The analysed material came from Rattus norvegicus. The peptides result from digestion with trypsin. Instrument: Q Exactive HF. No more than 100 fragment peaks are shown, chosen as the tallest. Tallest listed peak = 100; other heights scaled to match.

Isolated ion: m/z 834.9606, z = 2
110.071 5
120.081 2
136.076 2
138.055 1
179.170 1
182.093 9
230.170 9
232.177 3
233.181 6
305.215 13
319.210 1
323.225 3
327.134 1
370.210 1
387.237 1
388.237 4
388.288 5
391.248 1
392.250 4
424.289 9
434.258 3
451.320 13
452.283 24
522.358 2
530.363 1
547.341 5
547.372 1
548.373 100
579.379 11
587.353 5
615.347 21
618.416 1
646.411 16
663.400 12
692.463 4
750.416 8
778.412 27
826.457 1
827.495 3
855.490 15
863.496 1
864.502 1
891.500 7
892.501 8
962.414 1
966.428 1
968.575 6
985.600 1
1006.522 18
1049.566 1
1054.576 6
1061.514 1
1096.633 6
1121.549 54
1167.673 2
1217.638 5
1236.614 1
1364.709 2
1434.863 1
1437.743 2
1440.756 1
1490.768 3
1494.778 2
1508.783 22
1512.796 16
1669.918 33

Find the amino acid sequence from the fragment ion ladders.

At charge 2+, a precursor m/z of 834.9606 gives a neutral mass of 1667.907 Da.

The y series goes from the C-terminus, and its starting value is water plus a proton (19.018):
y1 451.320: +432.302 = K(+304.21)
y2 548.373: +97.053 = P
y3 663.400: +115.027 = D
y ion 1054.576: +391.176 = residues not identified by this step
y ion 1217.638: +163.062 = Y
Remainder from the last y ion to MH+: 451.28 = F with the terminal +304.21

From the N-terminus, the b series, with one proton (1.007) as its origin:
b1 452.283: +451.276 = F with the terminal +304.21
b2 615.347: +163.064 = Y
b3 778.412: +163.065 = Y
b4 891.500: +113.088 = L/I
b5 1006.522: +115.022 = D
b6 1121.549: +115.027 = D
End of the b ladder to MH+ - H2O: 529.35 = a mass that would fit K(+304.21) + P

The assignment is [TMTpro]-FYYIDDPK[TMTpro], and calculation gives its mass as 1667.906 Da. Note that the steps do not separate L from I.

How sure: confident
Explained peaks: 548.373 -> y(2); 1121.549 -> b(6); 778.412 -> b(3); 452.283 -> b(1); 615.347 -> b(2); 1006.522 -> b(5); 305.215 -> intact tag; 451.320 -> y(1); 663.400 -> y(3); 424.289 -> a(1); 892.501 -> b(4) 13C; 750.416 -> a(3); 891.500 -> b(4); 1054.576 -> y(6); 587.353 -> a(2); 1217.638 -> y(7); 120.081 -> imm. F; 136.076 -> imm. Y; 864.502 -> a(4) 13C; 863.496 -> a(4); 530.363 -> y(2)-H2O; 327.134 -> int. YY